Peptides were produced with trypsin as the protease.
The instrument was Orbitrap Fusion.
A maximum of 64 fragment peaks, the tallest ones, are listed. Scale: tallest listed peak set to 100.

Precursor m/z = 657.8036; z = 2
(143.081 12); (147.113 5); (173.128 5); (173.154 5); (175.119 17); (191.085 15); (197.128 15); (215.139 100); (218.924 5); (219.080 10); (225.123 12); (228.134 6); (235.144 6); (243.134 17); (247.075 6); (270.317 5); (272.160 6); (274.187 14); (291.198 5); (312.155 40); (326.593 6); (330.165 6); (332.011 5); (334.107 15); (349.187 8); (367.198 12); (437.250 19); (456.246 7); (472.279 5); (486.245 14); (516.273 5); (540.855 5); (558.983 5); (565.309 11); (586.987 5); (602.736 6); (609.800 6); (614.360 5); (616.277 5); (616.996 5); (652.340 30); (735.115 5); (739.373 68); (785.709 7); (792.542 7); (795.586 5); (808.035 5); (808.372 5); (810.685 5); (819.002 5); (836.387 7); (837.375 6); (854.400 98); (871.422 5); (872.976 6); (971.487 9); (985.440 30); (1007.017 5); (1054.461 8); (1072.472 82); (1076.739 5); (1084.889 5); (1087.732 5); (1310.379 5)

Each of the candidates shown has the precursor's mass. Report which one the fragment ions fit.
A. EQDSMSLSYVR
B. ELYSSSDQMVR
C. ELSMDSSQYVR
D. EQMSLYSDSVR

Answer C: ELSMDSSQYVR. b and y ions matched to peaks: 3 for A, 4 for B, 11 for C and 2 for D.

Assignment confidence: secure, 99%
Peak assignments:
y1 175.119
SM-28 internal 191.085
a2 215.139
SM internal 219.080
b2-18 225.123
b2 243.134
MD internal 247.075
y2 274.187
b3-18 312.155
b3 330.165
SMD internal 334.107
y3 437.250
y4 565.309
y5 652.340
y6 739.373
y7-18 836.387
y7-17 837.375
y7 854.400
y8 985.440
y9-18 1054.461
y9 1072.472